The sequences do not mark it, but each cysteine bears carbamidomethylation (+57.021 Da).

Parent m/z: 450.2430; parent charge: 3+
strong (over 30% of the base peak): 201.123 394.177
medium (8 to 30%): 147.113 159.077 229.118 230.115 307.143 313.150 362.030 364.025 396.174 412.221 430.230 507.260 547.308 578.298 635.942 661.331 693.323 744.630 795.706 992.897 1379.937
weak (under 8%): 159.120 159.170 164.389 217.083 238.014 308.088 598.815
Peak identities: 394.177 [y3], 201.123 [b2], 507.260 [y4], 229.118 [internal LD], 147.113 [y1], 307.143 [y2], 578.298 [y5], 430.230 [b4], 693.323 [y6], 230.115 [internal TQ], 412.221 [b4-H2O]
Assignment: VTQTLLDAISCK
Probability: 0.99
PTMs: only the fixed ones
Theoretical neutral mass: 1347.7068 Da
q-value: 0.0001
Protein: Calcium/calmodulin-dependent protein kinase type II (unc-43, O62305)
Observed mass: 1347.707 Da
Order not shown by the fragments: V1-T2, Q3-T4

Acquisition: The sample was obtained from Caenorhabditis elegans. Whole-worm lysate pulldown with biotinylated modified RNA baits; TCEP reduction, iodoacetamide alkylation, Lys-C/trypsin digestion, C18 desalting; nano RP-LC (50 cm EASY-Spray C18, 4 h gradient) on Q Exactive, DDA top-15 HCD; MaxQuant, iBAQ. Conditions of this sample: material: whole worm lysate, RNA bait pulldown; time: gravid adult; medium: NGM plates with E. coli HB101. The digest was prepared with trypsin. The mass spectrometer was Q Exactive. Note that fragments of known charge are reported as if singly charged.